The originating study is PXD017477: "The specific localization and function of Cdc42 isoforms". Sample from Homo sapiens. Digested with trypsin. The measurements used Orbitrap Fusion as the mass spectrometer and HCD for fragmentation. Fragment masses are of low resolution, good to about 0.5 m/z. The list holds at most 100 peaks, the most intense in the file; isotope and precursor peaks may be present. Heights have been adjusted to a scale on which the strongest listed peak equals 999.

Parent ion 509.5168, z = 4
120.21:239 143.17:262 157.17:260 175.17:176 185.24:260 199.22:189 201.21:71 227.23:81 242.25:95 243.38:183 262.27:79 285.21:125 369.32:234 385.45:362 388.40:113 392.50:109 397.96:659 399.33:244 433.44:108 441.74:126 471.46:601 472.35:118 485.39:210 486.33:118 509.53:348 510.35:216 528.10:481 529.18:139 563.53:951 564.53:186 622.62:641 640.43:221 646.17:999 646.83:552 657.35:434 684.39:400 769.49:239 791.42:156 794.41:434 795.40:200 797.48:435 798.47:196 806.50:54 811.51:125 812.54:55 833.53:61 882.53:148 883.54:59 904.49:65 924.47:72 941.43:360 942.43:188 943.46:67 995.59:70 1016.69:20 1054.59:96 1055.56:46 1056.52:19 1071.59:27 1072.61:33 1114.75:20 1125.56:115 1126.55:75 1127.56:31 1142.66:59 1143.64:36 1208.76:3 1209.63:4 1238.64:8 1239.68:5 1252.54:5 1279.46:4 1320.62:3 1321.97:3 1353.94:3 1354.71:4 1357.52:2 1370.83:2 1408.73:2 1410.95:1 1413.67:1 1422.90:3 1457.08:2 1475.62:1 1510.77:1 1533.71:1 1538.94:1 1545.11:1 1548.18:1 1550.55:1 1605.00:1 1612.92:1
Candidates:
  VAGREGNLIAIFHEEHSR | secure, 99%
Calculated monoisotopic mass: 2034.0395 Da; Matched intensity: 64%; From protein: Dynamin-binding protein (DNMBP, Q6XZF7); Residues: 1210-1227; Organism: Homo sapiens; Measured neutral mass: 2034.038 Da; Stretches of unproven order: R4-N7, E14-H16
Fragment matches: immonium F (120.21) | a2 (143.17) | y1-H2O (157.17) | y1 (175.17) | y2 (262.27) | y6^2+ (397.96) | y3 or b8^2+ (399.33) | y7^2+ (471.46) | a5 (485.39) | y4 or y8^2+ (528.10) | y9^2+ (563.53) | y16^3+ (622.62) | y17^3+ (646.17) | y5 (657.35) | b7 (684.39) | a8 (769.49) | y6 (794.41) | y6 M+1 (795.40) | b8 (797.48) | b8 M+1 (798.47) | y15^2+ (904.49) | y7 (941.43) | y7 M+1 (942.43) | y8 (1054.59) | y8 M+1 (1055.56) | y9 (1125.56) | y9 M+1 (1126.55) | y10 (1238.64) | y10 M+1 (1239.68)